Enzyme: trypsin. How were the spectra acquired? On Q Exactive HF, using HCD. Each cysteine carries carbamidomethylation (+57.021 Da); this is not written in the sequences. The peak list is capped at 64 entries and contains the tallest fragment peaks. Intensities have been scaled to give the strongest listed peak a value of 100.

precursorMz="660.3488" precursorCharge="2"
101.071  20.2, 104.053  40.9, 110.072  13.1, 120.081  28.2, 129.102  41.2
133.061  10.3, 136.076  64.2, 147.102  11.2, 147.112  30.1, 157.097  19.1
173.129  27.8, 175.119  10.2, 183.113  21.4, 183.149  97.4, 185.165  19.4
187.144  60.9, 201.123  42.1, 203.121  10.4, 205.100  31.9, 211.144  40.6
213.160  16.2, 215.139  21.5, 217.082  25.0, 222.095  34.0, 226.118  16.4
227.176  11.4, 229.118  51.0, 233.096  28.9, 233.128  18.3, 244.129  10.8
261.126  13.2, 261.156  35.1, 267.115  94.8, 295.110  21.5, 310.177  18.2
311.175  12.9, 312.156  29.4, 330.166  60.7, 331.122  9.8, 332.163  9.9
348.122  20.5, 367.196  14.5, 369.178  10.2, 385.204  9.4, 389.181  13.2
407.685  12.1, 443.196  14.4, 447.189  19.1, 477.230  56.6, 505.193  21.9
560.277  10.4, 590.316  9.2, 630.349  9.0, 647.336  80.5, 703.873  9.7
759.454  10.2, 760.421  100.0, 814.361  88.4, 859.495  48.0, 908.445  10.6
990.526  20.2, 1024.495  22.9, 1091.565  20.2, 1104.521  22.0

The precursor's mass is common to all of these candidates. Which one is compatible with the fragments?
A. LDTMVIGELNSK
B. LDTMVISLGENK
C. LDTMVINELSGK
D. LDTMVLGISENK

D
Matched b and y fragment ions: 10 for A, 10 for B, 9 for C and 12 for D.

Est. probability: 99%
Fragment matches:
760.42  y7+
647.34  y6+
330.17  b3+
477.23  y4+
229.12  b2+
859.50  y8+
201.12  a2+
129.10  y1-H2O+
104.05  Imm-M
261.16  y2+
147.11  y1+
312.16  b3-H2O+
348.12  int. DTM
1091.57  y10+
990.53  y9+
447.19  int. DTMV
443.20  b4-H2O+
244.13  y2-NH3+
560.28  b5+
332.16  int. TMV
331.12  int. SEN
590.32  y5+